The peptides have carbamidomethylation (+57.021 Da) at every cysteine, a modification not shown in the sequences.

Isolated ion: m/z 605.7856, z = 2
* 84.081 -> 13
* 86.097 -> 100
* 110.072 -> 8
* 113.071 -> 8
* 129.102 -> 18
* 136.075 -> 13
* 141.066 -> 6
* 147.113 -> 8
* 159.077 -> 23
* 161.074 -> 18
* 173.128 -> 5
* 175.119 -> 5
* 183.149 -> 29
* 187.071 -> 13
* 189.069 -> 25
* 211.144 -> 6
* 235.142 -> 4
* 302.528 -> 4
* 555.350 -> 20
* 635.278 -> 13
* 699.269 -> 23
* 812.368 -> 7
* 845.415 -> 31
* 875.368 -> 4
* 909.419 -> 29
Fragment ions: 147.113 [y1]; 812.368 [y7]; 909.419 [y8]; 189.069 [b2]; 129.102 [y1-18]; 635.278 [y6-64]; 845.415 [y8-64]; 161.074 [a2]; 183.149 [internal IP-28]; 211.144 [internal IP]; 84.081 [immonium K-17]; 86.097 [immonium L/I]
Matches:
  GMIPLGSCTM(ox)K - 99%
Formula: C49H87N13O16S3; Error: +0.9 ppm; Bond coverage: 4 of 10; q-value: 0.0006; Residues whose order the peaks leave open: G1-M2, L5-M10

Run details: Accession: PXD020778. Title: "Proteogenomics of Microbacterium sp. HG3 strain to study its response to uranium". Sample origin: Microbacterium sp. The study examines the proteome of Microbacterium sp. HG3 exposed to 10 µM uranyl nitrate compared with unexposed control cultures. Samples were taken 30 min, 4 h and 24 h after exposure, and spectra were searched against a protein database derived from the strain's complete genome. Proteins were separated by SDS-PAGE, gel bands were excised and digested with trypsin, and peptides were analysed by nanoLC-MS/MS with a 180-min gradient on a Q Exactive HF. Peptides were produced with trypsin as the protease. The mass spectrometer was Q Exactive HF.